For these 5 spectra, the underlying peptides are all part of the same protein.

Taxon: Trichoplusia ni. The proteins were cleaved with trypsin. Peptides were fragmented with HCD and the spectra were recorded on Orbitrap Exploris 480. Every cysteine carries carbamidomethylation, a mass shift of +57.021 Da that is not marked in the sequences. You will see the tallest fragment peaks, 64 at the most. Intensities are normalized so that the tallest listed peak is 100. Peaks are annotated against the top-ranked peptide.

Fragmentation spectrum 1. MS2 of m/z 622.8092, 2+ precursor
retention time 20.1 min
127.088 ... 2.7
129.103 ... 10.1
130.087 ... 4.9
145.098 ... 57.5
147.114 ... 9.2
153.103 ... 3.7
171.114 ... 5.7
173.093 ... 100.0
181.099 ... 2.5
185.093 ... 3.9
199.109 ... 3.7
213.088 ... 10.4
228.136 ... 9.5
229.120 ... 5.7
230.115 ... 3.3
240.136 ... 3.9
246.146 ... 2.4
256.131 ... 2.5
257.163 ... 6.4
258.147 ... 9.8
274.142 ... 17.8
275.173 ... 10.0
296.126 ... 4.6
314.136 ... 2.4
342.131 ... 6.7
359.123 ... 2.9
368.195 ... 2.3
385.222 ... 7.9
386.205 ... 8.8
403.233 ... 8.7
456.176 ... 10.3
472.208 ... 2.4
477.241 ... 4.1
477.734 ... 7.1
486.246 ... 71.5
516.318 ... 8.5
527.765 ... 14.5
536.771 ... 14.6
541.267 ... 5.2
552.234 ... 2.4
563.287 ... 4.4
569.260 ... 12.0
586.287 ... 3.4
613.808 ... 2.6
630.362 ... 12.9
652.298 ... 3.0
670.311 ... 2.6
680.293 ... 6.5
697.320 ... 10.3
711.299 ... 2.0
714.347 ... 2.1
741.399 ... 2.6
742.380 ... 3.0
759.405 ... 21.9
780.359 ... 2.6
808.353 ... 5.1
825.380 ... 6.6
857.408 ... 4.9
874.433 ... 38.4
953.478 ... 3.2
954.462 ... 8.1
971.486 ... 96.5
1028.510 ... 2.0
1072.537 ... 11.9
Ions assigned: 147.11 y1+ +K | 275.17 y2+ +Q | 403.23 y3+ +Q | 516.32 y4+ +L | 630.36 y5+ +N | 759.41 y6+ +E | 874.43 y7+ +D | 971.49 y8+ +P | 486.25 y8++ | 1072.54 y9+ +T | 536.77 y9++ | 173.09 b2+ +TA | 274.14 b3+ +T | 129.10 y1-H2O+ | 130.09 y1-NH3+ | 257.16 y2-H2O+ | 258.15 y2-NH3+ | 385.22 y3-H2O+ | 386.21 y3-NH3+ | 741.40 y6-H2O+ | 742.38 y6-NH3+ | 857.41 y7-NH3+ | 953.48 y8-H2O+ | 954.46 y8-NH3+ | 477.24 y8-H2O++ | 477.73 y8-NH3++ | 527.77 y9-H2O++ | 563.29 y10-H2O++ | 256.13 b3-H2O+ | 711.30 b7-H2O+ | 145.10 a2+ | 246.15 a3+ | 613.81 prec-H2O++ | 171.11 internal-TP-CO | 181.10 internal-TP-H2O | 185.09 internal-PD-CO | 199.11 internal-TP | 213.09 internal-PD | 228.14 internal-NL | 296.13 internal-TPD-H2O | 314.14 internal-TPD | 342.13 internal-PDE | 359.12 internal-DEN | 456.18 internal-PDEN | 472.21 internal-DENL | 569.26 internal-PDENL | 697.32 internal-PDENLQ
Assignment: TATPDENLQQK (prob. 0.99)

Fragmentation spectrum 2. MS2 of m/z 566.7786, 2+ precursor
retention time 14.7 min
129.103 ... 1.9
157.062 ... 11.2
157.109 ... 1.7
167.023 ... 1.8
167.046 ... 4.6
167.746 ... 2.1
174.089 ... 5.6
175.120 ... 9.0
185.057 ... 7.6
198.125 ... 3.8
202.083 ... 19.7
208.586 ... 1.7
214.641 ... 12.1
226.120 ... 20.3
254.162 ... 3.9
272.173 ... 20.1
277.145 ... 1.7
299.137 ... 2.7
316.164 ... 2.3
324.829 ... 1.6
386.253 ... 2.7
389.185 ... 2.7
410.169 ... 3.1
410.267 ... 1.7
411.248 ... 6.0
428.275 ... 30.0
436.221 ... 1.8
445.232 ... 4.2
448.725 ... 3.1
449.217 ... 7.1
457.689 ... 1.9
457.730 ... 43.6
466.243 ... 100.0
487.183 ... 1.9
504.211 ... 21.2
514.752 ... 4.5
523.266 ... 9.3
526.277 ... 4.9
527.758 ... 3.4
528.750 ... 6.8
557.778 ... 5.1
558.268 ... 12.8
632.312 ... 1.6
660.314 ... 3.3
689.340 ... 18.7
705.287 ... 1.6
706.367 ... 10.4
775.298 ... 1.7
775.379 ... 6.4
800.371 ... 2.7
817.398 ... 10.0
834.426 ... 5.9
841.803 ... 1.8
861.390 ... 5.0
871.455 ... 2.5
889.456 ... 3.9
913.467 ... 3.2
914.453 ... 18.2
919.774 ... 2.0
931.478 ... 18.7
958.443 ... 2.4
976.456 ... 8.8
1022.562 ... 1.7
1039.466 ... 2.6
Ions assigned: 175.12 y1+ +R | 272.17 y2+ +P | 428.28 y3+ +R | 706.37 y5+ +YD | 834.43 y6+ +Q | 931.48 y7+ +P | 466.24 y7++ | 523.27 y8++ +N | 202.08 b2+ +SN | 299.14 b3+ +P | 705.29 b6+ +QYD | 861.39 b7+ +R | 958.44 b8+ +P | 157.11 y1-H2O+ | 254.16 y2-H2O+ | 410.27 y3-H2O+ | 411.25 y3-NH3+ | 526.28 y4-NH3+ | 689.34 y5-NH3+ | 817.40 y6-NH3+ | 913.47 y7-H2O+ | 914.45 y7-NH3+ | 457.73 y7-NH3++ | 514.75 y8-NH3++ | 185.06 b2-NH3+ | 410.17 b4-NH3+ | 174.09 a2+ | 557.78 prec-H2O++ | 558.27 prec-NH3++ | 198.13 internal-PQ-CO | 226.12 internal-PQ | 389.19 internal-PQY | 504.21 internal-PQYD | 660.31 internal-PQYDR
Assignment: SNPQYDRPR (prob. 0.99)

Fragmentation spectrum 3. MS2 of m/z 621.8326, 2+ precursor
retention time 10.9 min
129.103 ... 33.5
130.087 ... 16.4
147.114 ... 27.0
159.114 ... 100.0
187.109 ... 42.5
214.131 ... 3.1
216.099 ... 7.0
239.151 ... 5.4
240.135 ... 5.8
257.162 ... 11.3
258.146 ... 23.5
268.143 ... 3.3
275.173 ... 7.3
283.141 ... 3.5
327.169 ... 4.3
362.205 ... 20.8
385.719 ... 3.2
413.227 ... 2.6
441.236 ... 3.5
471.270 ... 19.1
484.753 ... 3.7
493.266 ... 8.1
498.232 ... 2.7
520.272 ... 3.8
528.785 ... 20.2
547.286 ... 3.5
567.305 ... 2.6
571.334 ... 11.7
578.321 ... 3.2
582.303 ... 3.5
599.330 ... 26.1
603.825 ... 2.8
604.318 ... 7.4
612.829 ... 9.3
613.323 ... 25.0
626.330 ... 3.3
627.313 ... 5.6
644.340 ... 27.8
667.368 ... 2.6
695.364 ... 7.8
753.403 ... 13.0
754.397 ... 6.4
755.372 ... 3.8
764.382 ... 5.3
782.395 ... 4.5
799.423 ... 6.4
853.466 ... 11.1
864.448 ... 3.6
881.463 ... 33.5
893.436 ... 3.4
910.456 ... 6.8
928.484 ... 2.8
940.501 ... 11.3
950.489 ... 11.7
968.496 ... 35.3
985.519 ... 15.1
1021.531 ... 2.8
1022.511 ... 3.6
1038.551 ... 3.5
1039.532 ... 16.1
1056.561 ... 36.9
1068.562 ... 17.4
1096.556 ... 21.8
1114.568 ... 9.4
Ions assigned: 147.11 y1+ +K | 275.17 y2+ +Q | 362.21 y3+ +S | 547.29 y5+ +GQ | 644.34 y6+ +P | 985.52 y9+ +GRQ | 493.27 y9++ | 1056.56 y10+ +A | 528.79 y10++ | 578.32 y11++ +V | 187.11 b2+ +SV | 258.15 b3+ +A | 471.27 b5+ +GR | 599.33 b6+ +Q | 753.40 b8+ +PG | 881.46 b9+ +Q | 441.24 b9++ | 968.50 b10+ +S | 484.75 b10++ | 1096.56 b11+ +Q | 129.10 y1-H2O+ | 130.09 y1-NH3+ | 257.16 y2-H2O+ | 626.33 y6-H2O+ | 627.31 y6-NH3+ | 755.37 y7-NH3+ | 1038.55 y10-H2O+ | 1039.53 y10-NH3+ | 520.27 y10-NH3++ | 240.14 b3-H2O+ | 582.30 b6-NH3+ | 950.49 b10-H2O+ | 159.11 a2+ | 571.33 a6+ | 853.47 a9+ | 940.50 a10+ | 1068.56 a11+ | 612.83 prec-H2O++ | 613.32 prec-NH3++ | 214.13 internal-GR | 216.10 internal-QS | 283.14 internal-QPG | 413.23 internal-AGRQ | 498.23 internal-PGQSQ
Assignment: SVAGRQPGQSQK (prob. 0.99)

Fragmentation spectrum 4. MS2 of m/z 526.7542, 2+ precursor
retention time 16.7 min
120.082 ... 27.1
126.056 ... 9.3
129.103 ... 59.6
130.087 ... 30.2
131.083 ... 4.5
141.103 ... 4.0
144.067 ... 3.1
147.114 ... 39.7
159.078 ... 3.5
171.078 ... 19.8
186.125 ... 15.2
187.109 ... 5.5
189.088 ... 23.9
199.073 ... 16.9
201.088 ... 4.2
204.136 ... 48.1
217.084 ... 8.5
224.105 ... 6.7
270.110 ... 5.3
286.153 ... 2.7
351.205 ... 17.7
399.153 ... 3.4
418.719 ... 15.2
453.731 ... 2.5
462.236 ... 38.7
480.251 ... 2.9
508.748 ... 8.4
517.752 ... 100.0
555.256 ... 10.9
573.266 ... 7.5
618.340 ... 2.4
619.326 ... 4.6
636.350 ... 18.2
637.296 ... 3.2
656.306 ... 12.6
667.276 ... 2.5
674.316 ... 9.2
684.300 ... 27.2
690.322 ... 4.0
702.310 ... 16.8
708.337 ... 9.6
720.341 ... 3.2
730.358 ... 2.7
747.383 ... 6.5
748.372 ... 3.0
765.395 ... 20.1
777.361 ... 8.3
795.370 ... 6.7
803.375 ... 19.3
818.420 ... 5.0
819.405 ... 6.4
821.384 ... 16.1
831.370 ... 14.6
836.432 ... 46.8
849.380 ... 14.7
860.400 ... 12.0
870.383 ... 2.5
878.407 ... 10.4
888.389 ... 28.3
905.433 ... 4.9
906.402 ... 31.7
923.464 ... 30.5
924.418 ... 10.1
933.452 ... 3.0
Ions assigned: 147.11 y1+ +K | 204.14 y2+ +G | 351.21 y3+ +F | 480.25 y4+ +E | 636.35 y5+ +R | 765.40 y6+ +E | 836.43 y7+ +A | 418.72 y7++ | 923.46 y8+ +S | 462.24 y8++ | 217.08 b2+ +ES | 573.27 b5+ +AER | 702.31 b6+ +E | 849.38 b7+ +F | 906.40 b8+ +G | 129.10 y1-H2O+ | 130.09 y1-NH3+ | 186.13 y2-H2O+ | 187.11 y2-NH3+ | 618.34 y5-H2O+ | 619.33 y5-NH3+ | 747.38 y6-H2O+ | 748.37 y6-NH3+ | 818.42 y7-H2O+ | 819.41 y7-NH3+ | 199.07 b2-H2O+ | 270.11 b3-H2O+ | 399.15 b4-H2O+ | 555.26 b5-H2O+ | 684.30 b6-H2O+ | 831.37 b7-H2O+ | 888.39 b8-H2O+ | 189.09 a2+ | 674.32 a6+ | 821.38 a7+ | 878.41 a8+ | 517.75 prec-H2O++ | 131.08 internal-SA-CO | 159.08 internal-SA | 201.09 internal-AE | 286.15 internal-ER | 120.08 imm F
Assignment: ESAEREFGK (prob. 0.99)

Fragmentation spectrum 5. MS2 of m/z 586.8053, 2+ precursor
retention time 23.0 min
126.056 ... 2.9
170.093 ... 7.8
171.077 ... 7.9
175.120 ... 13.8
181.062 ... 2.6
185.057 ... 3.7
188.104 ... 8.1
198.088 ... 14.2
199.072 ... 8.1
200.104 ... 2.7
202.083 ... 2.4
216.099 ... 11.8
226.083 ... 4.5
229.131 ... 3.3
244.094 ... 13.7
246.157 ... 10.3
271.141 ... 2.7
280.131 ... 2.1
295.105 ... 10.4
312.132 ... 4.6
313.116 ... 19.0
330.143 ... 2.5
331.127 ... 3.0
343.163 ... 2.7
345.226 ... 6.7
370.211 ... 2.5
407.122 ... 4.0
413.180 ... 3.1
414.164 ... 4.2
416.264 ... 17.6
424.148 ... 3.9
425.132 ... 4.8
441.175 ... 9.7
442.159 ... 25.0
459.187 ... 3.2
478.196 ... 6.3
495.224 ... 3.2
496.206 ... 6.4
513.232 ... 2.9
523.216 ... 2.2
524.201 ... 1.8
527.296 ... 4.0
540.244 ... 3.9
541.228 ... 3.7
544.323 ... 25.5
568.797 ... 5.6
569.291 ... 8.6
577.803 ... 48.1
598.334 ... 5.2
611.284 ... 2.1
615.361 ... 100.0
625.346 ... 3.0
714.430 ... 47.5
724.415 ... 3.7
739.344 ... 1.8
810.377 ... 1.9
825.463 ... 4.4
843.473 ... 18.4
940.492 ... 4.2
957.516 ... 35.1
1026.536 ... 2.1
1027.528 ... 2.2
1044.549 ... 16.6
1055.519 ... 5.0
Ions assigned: 175.12 y1+ +R | 246.16 y2+ +A | 345.23 y3+ +V | 416.26 y4+ +A | 544.32 y5+ +Q | 615.36 y6+ +A | 714.43 y7+ +V | 843.47 y8+ +E | 957.52 y9+ +N | 1044.55 y10+ +S | 216.10 b2+ +QS | 330.14 b3+ +N | 459.19 b4+ +E | 229.13 y2-NH3+ | 527.30 y5-NH3+ | 598.33 y6-NH3+ | 825.46 y8-H2O+ | 940.49 y9-NH3+ | 1026.54 y10-H2O+ | 1027.53 y10-NH3+ | 198.09 b2-H2O+ | 199.07 b2-NH3+ | 312.13 b3-H2O+ | 313.12 b3-NH3+ | 441.18 b4-H2O+ | 442.16 b4-NH3+ | 540.24 b5-H2O+ | 541.23 b5-NH3+ | 611.28 b6-H2O+ | 739.34 b7-H2O+ | 810.38 b8-H2O+ | 188.10 a2+ | 577.80 prec-H2O++ | 200.10 internal-AQ | 202.08 internal-SN | 226.08 internal-NE-H2O | 244.09 internal-NE | 271.14 internal-AQA | 331.13 internal-SNE | 343.16 internal-NEV | 370.21 internal-VAQA
Assignment: QSNEVAQAVAR (prob. 0.99)

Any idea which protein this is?
Protein PRRC2C-like (LOC113493000, A0A7E5VE28).